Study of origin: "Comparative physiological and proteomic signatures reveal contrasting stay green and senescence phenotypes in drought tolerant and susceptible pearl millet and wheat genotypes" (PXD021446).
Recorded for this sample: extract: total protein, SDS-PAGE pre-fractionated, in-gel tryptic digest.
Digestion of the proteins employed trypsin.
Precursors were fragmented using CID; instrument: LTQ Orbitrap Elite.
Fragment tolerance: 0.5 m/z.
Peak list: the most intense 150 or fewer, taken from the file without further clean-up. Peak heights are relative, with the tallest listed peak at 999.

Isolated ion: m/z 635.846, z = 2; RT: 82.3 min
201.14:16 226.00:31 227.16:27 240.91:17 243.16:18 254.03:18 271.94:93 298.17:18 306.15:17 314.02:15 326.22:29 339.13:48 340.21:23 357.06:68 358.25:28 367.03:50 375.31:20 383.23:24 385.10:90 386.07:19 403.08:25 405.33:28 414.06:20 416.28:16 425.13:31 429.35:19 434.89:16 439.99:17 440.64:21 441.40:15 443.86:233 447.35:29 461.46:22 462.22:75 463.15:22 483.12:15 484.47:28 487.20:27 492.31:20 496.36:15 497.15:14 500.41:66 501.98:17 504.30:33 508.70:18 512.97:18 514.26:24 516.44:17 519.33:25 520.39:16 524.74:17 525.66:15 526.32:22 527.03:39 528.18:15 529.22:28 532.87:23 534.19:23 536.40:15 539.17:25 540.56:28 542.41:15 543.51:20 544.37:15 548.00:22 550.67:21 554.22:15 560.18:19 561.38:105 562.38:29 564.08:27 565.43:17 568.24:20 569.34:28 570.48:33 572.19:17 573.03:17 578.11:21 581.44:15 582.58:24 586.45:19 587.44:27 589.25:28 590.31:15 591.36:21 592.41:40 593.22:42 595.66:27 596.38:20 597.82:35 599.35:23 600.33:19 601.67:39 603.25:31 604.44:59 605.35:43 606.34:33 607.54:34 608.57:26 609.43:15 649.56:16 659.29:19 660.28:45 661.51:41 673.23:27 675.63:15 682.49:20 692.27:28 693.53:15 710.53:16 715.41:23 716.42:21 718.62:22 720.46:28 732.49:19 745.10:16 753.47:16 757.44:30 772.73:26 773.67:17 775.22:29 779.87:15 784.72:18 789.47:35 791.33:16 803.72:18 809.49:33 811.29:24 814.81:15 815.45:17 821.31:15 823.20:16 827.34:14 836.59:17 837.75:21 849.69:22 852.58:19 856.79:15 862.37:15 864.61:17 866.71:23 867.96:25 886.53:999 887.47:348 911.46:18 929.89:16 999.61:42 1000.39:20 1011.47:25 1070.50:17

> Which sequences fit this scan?
EAALPEVVGVMR, 99%

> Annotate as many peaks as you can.
886.53 → y8
887.47 → y8 iso1
443.86 → y8^2
561.38 → y5
385.10 → b4
462.22 → y4
999.61 → y9
789.47 → y7
809.49 → b8
562.38 → y5 iso1
405.33 → y3
463.15 → y4 iso1
386.07 → b4 iso1

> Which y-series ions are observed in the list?
y3, y4, y5, y7, y8 and y9.

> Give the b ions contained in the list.
b4 and b8.

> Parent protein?
Uncharacterized protein (CFC21_047478, A0A9R1FZ29, Triticum aestivum), residues 308 to 319; number of other genes with the same peptide: 2.